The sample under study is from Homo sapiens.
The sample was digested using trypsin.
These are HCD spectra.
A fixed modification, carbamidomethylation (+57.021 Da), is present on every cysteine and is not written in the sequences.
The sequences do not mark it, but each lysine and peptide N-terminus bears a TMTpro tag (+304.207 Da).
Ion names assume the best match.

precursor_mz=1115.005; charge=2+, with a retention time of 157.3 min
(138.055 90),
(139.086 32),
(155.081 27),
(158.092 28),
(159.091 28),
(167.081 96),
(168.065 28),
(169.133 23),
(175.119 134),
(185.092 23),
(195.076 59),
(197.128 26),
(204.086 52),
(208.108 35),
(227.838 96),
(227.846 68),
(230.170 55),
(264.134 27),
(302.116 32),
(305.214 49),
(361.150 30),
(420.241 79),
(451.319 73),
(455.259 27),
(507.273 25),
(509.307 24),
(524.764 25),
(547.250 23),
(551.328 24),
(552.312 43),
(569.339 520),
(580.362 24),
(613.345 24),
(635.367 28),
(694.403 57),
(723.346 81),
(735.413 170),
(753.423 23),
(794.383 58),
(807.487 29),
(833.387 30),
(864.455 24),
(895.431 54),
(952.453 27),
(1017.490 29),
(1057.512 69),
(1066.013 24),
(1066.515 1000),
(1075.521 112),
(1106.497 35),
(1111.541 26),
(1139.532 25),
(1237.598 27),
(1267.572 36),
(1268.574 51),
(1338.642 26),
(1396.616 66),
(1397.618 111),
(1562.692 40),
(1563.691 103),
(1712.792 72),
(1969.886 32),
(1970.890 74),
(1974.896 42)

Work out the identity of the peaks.
175.119 y_1 +R | 569.339 y_5 | 833.387 y_7 +PS[+79.9663] | 420.241 b_1 +D | 507.273 b_2 +S | 723.346 b_4 +SE | 794.383 b_5 +A | 895.431 b_6 +T | 952.453 b_7 +G | 1267.572 b_9 +WE | 1396.616 b_10 +E | 158.092 y_1-NH3 | 455.259 y_4-NH3 | 551.328 y_5-H2O | 552.312 y_5-NH3 | 735.413 y_7-H3PO4 | 864.455 y_8-H3PO4 | 1562.692 b_12-H3PO4 | 1066.013 parent-H3PO4(2+) | 1106.497 parent-NH3(2+) | 159.091 W immonium | 305.214 tag ion | 1268.574 b_9 M+1 | 1397.618 b_10 M+1

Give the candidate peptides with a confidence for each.
DSSEATGWEEPS[+79.9663]PPSIR
Match confidence: confident

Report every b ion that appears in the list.
b1, b2, b4, b5, b6, b7, b9 and b10.

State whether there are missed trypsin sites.
Missed sites: 0.

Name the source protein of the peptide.
Trinucleotide repeat-containing gene 6C protein (TNRC6C, Q9HCJ0), residues 913 to 929.